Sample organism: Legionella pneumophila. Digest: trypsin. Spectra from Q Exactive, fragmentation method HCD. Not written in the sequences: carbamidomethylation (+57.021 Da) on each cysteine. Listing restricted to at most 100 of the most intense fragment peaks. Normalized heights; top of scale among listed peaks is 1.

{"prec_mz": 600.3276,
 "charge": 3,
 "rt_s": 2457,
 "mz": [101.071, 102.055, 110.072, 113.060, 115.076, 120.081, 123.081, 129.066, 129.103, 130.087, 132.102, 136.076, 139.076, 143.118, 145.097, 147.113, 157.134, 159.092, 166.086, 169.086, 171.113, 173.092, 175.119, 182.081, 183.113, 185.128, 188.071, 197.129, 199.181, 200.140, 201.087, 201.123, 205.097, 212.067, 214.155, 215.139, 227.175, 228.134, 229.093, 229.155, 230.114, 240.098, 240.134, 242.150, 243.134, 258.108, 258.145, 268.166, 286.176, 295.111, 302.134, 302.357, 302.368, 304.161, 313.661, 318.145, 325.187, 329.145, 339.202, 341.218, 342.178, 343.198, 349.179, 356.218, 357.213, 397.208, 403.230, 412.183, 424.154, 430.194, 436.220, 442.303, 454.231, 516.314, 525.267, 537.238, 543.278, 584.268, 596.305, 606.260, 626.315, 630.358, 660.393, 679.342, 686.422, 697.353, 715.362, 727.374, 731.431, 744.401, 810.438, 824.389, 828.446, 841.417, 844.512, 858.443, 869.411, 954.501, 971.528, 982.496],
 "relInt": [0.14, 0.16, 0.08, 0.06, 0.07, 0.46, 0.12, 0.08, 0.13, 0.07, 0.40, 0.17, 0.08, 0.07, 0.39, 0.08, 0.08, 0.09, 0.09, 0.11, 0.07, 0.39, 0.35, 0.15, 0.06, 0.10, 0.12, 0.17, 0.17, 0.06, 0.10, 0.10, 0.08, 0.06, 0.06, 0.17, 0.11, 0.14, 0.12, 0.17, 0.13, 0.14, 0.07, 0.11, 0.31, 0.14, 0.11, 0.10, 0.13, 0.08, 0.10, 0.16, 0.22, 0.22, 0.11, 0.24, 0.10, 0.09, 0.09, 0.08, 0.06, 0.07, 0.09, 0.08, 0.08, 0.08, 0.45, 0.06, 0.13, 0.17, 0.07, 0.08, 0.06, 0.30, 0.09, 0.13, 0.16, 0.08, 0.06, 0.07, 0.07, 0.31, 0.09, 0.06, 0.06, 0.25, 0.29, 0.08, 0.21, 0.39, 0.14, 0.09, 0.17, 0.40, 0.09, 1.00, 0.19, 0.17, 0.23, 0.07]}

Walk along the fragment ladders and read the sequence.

The uncharged mass of the precursor at m/z 600.3276 (3+) is 1797.961 Da.

y ions: C-terminus first, starting mass water plus a proton (19.018):
y1 175.119: +156.101 = R
y2 304.161: +129.042 = E
y3 403.230: +99.069 = V
y4 516.314: +113.084 = L/I
y5 630.358: +114.044 = N
y6 744.401: +114.043 = N
y7 858.443: +114.042 = N
y8 971.528: +113.085 = L/I
How far from the last y ion to MH+? 827.44 = an open gap

The b-ion series, read from the N-terminus, with a start of 1.007 (one proton):
b2 173.092: +172.085 = tentatively A + T, order unknown
b3 302.134: +129.042 = E
b4 430.194: +128.060 = Q
b5 543.278: +113.084 = L/I
b7 715.362: +172.084 = tentatively A + T, order unknown
b8 828.446: +113.084 = L/I

Together the steps give [172.085 Da]EQL[172.084 Da]LLNNNLVER, with each open stretch written as its mass. Leu and Ile weigh the same, so both are written L.

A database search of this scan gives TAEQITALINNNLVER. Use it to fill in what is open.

Gap 172.085 -> TA (172.085)
Gap 172.084 -> TA (172.085)
Total: 1797.958 Da calculated, 1797.961 Da from the precursor.

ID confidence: 99%
Fragment assignments:
101.071: Q immonium
102.055: E immonium
145.097: a2
157.134: AL-CO internal
173.092: b2
175.119: y1
185.128: AL internal
197.129: IT-H2O internal
199.181: LI-CO internal
200.140: IN-CO internal
201.087: AE internal
214.155: QI-CO internal
215.139: IT internal
227.175: LI internal
228.134: IN internal
229.093: NN internal
230.114: EQ-CO internal
240.098: EQ-H2O internal
242.150: QI internal
258.108: EQ internal
268.166: ITA-H2O internal
286.176: ITA internal
302.134: b3
304.161: y2
325.187: QIT-H2O internal
329.145: AEQ internal
341.218: LIN internal
342.178: INN internal
343.198: QIT internal
403.230: y3
412.183: b4-H2O
430.194: b4
516.314: y4
525.267: b5-H2O
543.278: b5
626.315: b6-H2O
630.358: y5
697.353: b7-H2O
715.362: b7
727.374: y6-NH3
744.401: y6
810.438: b8-H2O
828.446: b8
841.417: y7-NH3
858.443: y7
954.501: y8-NH3
971.528: y8